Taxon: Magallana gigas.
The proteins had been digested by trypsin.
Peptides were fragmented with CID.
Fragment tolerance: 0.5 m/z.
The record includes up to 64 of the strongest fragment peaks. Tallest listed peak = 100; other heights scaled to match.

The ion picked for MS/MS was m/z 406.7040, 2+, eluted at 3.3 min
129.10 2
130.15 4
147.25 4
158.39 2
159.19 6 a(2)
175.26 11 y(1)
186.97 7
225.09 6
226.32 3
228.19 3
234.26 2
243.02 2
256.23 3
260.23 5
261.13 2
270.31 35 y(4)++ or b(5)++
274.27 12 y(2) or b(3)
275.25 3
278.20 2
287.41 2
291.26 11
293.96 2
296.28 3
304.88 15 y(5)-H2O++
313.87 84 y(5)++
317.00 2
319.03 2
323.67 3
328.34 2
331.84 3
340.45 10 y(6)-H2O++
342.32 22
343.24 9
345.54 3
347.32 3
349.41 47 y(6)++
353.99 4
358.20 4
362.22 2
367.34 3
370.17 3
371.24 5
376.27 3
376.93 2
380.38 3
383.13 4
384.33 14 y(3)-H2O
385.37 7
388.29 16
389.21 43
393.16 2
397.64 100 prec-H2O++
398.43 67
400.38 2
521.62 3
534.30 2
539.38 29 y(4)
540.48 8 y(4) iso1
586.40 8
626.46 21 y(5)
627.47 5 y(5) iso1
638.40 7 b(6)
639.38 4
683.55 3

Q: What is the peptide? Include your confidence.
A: DASHQVR
ID confidence: 0.90

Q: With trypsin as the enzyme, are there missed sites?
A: None.